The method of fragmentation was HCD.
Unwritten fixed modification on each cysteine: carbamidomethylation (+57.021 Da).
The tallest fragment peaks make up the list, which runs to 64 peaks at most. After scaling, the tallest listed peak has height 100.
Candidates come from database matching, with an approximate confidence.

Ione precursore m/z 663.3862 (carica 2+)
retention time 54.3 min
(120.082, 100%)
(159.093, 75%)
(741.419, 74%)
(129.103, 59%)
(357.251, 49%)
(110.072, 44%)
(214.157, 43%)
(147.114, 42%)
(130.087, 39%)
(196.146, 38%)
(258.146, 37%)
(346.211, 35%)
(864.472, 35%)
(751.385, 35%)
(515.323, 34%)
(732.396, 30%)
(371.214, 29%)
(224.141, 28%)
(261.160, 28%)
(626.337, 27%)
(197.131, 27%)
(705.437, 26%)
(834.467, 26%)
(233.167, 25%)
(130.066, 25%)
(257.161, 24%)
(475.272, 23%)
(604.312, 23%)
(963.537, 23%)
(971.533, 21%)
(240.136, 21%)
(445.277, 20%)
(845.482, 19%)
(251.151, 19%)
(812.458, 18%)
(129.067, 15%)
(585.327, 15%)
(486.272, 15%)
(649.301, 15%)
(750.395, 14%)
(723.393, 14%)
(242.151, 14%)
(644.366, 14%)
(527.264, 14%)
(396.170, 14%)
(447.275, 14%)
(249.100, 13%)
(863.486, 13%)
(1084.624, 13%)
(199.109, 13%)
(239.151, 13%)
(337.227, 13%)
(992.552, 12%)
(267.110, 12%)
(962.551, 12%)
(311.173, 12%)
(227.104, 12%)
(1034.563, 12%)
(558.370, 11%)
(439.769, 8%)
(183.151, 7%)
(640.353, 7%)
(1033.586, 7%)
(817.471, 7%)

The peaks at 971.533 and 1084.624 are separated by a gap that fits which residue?
With a residue mass of 113.084, leucine or isoleucine (L/I) matches the gap of 113.091.

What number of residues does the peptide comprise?
11 residues in total.

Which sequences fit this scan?
1. QIIHEFLVAQK (99%)

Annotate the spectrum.
120.082 = imm(F), 129.103 = y_1-18, 110.072 = imm(H), 214.157 = a_2, 147.114 = y_1, 130.087 = y_1-17, 258.146 = y_2-17, 346.211 = y_3, 864.472 = b_7-17, 751.385 = b_6-17, 224.141 = b_2-18, 261.160 = internal-FL, 705.437 = y_6, 834.467 = y_7, 233.167 = internal-FL-28, 257.161 = y_2-18, 475.272 = b_4-17, 604.312 = b_5-17, 963.537 = b_8-17, 971.533 = y_8, 445.277 = y_4, 251.151 = internal-IH, 486.272 = y_8(2+), 750.395 = b_6-18, 242.151 = b_2, 527.264 = internal-IHEF, 249.100 = internal-HE-18, 863.486 = b_7-18, 1084.624 = y_9, 337.227 = b_3-18, 267.110 = internal-HE, 962.551 = b_8-18, 311.173 = b_5(2+), 1034.563 = b_9-17, 558.370 = y_5, 1033.586 = b_9-18

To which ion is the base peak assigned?
The peak at m/z 120.082 belongs to imm(F), i.e. the immonium ion of phenylalanine.